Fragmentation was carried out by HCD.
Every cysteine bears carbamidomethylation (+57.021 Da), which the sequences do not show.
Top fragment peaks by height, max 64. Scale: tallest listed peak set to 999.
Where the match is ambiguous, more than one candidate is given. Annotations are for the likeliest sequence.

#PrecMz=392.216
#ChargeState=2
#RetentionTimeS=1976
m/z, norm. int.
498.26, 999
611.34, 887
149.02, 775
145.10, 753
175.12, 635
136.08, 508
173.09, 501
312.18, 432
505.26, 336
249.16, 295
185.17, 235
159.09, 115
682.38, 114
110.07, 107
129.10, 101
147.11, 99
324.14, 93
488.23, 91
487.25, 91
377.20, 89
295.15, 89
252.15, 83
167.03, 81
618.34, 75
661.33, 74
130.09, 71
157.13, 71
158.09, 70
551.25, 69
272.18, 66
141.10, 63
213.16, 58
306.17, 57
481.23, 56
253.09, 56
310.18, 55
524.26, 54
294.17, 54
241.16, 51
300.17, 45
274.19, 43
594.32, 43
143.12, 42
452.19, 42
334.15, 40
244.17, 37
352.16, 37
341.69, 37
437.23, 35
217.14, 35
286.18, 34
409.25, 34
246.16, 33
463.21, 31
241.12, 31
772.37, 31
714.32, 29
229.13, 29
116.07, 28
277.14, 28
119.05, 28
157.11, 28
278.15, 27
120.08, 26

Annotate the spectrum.
175.12 (y1); 312.18 (y2); 498.26 (y3); 611.34 (y4); 306.17 (y4++); 682.38 (y5); 341.69 (y5++); 173.09 (b2); 286.18 (b3); 157.11 (y1-H2O); 158.09 (y1-NH3); 294.17 (y2-H2O); 295.15 (y2-NH3); 481.23 (y3-NH3); 594.32 (y4-NH3); 145.10 (a2); 272.18 (int. LW-CO); 300.17 (int. LW); 324.14 (int. WH); 437.23 (int. LWH); 110.07 (Imm-H); 159.09 (Imm-W)

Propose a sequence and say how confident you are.
TALWHR (prob. 98%)

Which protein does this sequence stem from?
Ubiquitin carboxyl-terminal hydrolase 44 (USP44, Q9H0E7), residues 148 to 153 (shared; other genes: 1).